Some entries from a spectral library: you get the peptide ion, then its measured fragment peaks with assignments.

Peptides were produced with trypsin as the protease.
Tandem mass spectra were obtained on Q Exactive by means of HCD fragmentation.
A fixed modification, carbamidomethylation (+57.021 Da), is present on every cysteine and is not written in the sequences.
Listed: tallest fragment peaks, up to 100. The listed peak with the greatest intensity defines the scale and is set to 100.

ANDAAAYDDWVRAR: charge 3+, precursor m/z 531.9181
110.070 8
120.080 100
129.102 33
130.086 11
133.060 8
135.079 17
136.075 46 Y immonium
141.065 11
143.117 9
145.096 16
147.064 8
147.112 35
157.133 13
158.091 12 a(2)
159.076 9
159.090 15 W immonium
159.112 33
165.075 11
171.148 21
173.091 14
173.127 8
175.118 32 y(1)
186.086 12 b(2)
187.107 12
187.143 11
191.117 56
199.142 8
199.180 49
201.122 12
204.134 9
207.111 10
215.137 9
219.112 33
227.174 18
233.163 14
244.163 14
260.195 12
279.095 12
284.086 11 b(3)-NH3
301.113 19 b(3)
302.148 15
326.674 16
327.129 15
344.204 32 y(5)++
355.122 8 b(4)-NH3
359.200 17
382.729 20
391.141 12
392.180 10
393.149 8
394.153 8
397.202 14
401.717 19 y(6)++
402.224 8
408.149 12
408.654 13
423.257 18
429.162 8
430.228 19
435.694 9
485.216 7
486.218 11
486.716 14
499.737 10
517.258 22
522.710 11
538.284 78
540.762 20 y(8)++
550.746 18
576.278 30 y(9)++
597.319 9
607.297 10
611.798 44 y(10)++
624.275 9
630.340 19
647.316 27 y(11)++
651.368 62
652.359 18
671.293 12
672.327 27
697.815 41
698.320 52
704.831 36 y(12)++
708.342 20
743.423 12
749.393 8
755.314 8
764.450 19
772.341 17
779.376 43
833.472 8
843.383 26
858.411 8
871.371 8
878.460 9
888.552 10
890.490 8
915.424 10
925.414 13
1036.432 14
Conf.: high, 99%

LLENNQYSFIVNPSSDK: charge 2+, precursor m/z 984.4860
154.190 9
156.978 10
162.688 8
199.181 18 a(2)
213.984 11
227.174 14 b(2)
232.856 9
241.937 9
262.763 14
348.913 12
533.259 100 y(5)
611.929 14
647.296 94 y(6)
706.864 15
746.364 34 y(7)
777.392 41
778.384 16
859.445 16 y(8)
875.415 20 b(7)
890.469 16
932.776 17
1006.518 22 y(9)
1093.559 56 y(10)
1236.310 17
1256.617 47 y(11)
1802.841 17
Conf.: high, 99%

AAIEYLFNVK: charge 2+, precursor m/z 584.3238
84.044 5 E-H2O immonium
84.081 6 K-NH3 immonium
86.096 100 L/I immonium
86.101 2
87.044 4
87.324 2
88.710 2
89.060 29
92.046 3
92.050 4
96.361 2
97.065 4
97.404 2
99.044 3
101.071 3
102.055 5 E immonium
104.052 2
107.070 3
110.071 6
111.044 3
113.060 4
115.075 3
115.086 13 a(2)
120.080 26 F immonium
123.080 3
127.086 3
129.102 7 y(1)-H2O
130.086 5 y(1)-NH3
133.085 25
136.075 17 Y immonium
137.058 4
141.101 4
143.081 14 b(2)
147.112 9 y(1)
155.069 3
157.096 16
157.133 15
159.075 5
159.090 6
169.096 7
173.091 4
173.127 14
175.089 3
175.118 14
177.111 6
185.092 15
185.127 8
185.162 3
186.123 3
195.121 3
196.283 3
199.096 4
199.180 4
201.123 7
210.588 3
211.143 4
215.138 9
223.106 3
235.106 4
238.116 5
243.132 11
246.179 4 y(2)
249.158 3
256.128 26
256.163 8 b(3)
262.117 7
277.152 4
293.110 4
318.110 3
327.201 3
341.216 5
343.197 3 y(3)-NH3
360.221 7 y(3)
375.200 4 internal LFN
385.206 3 b(4)
406.192 6 internal IEY
461.695 3
507.290 13 y(4)
598.294 7
620.374 12 y(5)
633.840 4
650.400 6
679.388 5
727.338 6
749.462 5
783.435 24 y(6)
798.373 30
833.458 10
894.462 6 y(7)-H2O
911.455 10
912.471 29 y(7)
963.563 5
982.494 12
1025.566 4 y(8)
1068.498 3
Conf.: high, 99%

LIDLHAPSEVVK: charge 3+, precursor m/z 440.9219
92.051 4
97.065 5
101.059 4
101.071 6
102.055 4 E immonium
103.054 5
110.071 33 H immonium
120.080 100
123.080 6
129.102 32 y(1)-H2O
130.086 24 y(1)-NH3
132.080 5
136.075 24
139.075 5
141.092 4
141.101 17
143.117 9
147.112 30 y(1)
157.097 3
157.133 5
158.092 5
159.091 4
165.090 4
169.084 4
169.097 26
173.128 4 y(3)++
175.086 4
175.118 24
177.101 9
181.108 5
185.128 4
185.164 58
191.117 7
197.127 4
199.180 38 a(2)
201.122 18
205.097 4
207.112 4
209.102 7
213.159 19
227.174 10 b(2)
229.117 7
234.123 4
242.147 4
246.179 12 y(2)
251.149 11
260.196 5
268.164 11
286.141 4
288.203 13
294.180 7
314.132 5 internal PSE
334.724 93
345.248 4 y(3)
348.167 5
366.175 23 internal DLH
379.171 3
381.249 5
385.207 6
401.286 15
405.942 8
406.941 8
407.919 14
408.917 15
409.217 4
413.199 7 internal PSEV
421.974 5
422.974 9
423.949 14
424.952 21
425.938 5
433.738 23 y(8)++
437.214 12 internal DLHA
451.263 8
460.275 5
479.261 4 internal IDLH
486.260 3
489.270 4
490.278 8 y(9)++
500.352 41
512.269 5 internal PSEVV
522.296 5
547.792 13 y(10)++
550.284 6
561.310 5
571.391 39
599.344 6
603.364 4
604.339 7 y(11)++
658.373 33 y(6)
663.353 5
667.343 13
668.442 90
678.379 7
729.410 24 y(7)
735.399 20
750.330 6
849.416 6
863.418 4
866.465 7 y(8)
Conf.: high, 99%

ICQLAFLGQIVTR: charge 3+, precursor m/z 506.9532
109.065 10
111.044 6
111.080 15
113.059 9
115.075 8
120.081 72 F immonium
121.101 5
123.080 30
125.060 12
127.075 6
133.043 6 C(cam) immonium
133.065 6
133.395 4
137.096 6
139.075 12
141.090 10
153.054 5
153.090 7
155.070 6
155.106 7
158.092 6 y(1)-NH3
160.042 5
165.091 6
169.085 14
172.071 7
174.668 4
175.119 16 y(1)
177.003 8
179.106 7
181.086 5
181.122 4
195.100 5
200.138 6
209.117 6
211.173 4
215.313 4
233.165 7
259.140 5 y(2)-NH3
274.124 8 b(2)
276.165 18 y(2)
285.154 13
289.095 20 internal CQ
294.028 8
299.062 5
299.148 5
332.193 5
382.209 6
384.455 4
389.250 46
402.179 37 b(3)
443.228 9
473.217 21 internal CQLA
487.271 5 a(4)
502.336 20
515.263 14 b(4)
586.300 19 b(5)
593.004 4
616.377 23 y(5)
620.288 8
656.370 25 y(6)-NH3
657.383 5
673.284 7
673.398 100 y(6)
733.367 12 b(6)
769.459 7 y(7)-NH3
770.460 9
786.481 19 y(7)
933.544 8 y(8)
1538.881 5
Conf.: high, 98%